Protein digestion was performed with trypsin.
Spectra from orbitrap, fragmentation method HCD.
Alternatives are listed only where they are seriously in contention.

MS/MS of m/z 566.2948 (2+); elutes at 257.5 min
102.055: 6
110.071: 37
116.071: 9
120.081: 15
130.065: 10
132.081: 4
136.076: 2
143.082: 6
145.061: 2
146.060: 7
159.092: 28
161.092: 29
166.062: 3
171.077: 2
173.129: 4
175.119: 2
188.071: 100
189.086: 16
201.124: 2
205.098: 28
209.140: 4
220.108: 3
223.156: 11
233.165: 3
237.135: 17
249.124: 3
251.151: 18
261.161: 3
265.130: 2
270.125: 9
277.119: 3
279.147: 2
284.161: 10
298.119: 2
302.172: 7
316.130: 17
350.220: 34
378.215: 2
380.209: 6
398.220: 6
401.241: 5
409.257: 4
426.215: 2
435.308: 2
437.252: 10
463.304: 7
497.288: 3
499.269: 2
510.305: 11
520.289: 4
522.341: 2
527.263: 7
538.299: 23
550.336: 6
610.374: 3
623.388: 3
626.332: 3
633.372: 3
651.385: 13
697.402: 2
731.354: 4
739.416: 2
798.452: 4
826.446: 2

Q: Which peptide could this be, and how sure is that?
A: TSIVHLFEW (99%)

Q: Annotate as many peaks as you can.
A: 205.10 is y1; 731.35 is y5; 189.09 is b2; 302.17 is b3; 401.24 is b4; 538.30 is b5; 651.39 is b6; 798.45 is b7; 316.13 is y2-18; 171.08 is b2-18; 284.16 is b3-18; 520.29 is b5-18; 633.37 is b6-18; 161.09 is a2; 510.31 is a5; 623.39 is a6; 173.13 is internal-SI-28; 201.12 is internal-SI; 209.14 is internal-VH-28; 223.16 is internal-HL-28; 233.17 is internal-LF-28; 237.14 is internal-VH; 249.12 is internal-FE-28; 251.15 is internal-HL; 261.16 is internal-LF; 277.12 is internal-FE; 350.22 is internal-IVH; 398.22 is internal-HLF; 437.25 is internal-SIVH; 463.30 is internal-IVHL; 497.29 is internal-VHLF; 527.26 is internal-HLFE; 102.06 is immonium E; 110.07 is immonium H; 120.08 is immonium F; 159.09 is immonium W

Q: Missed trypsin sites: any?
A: Missed sites: 0.

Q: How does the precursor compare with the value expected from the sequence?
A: Computed m/z 566.2953, giving -0.9 ppm error.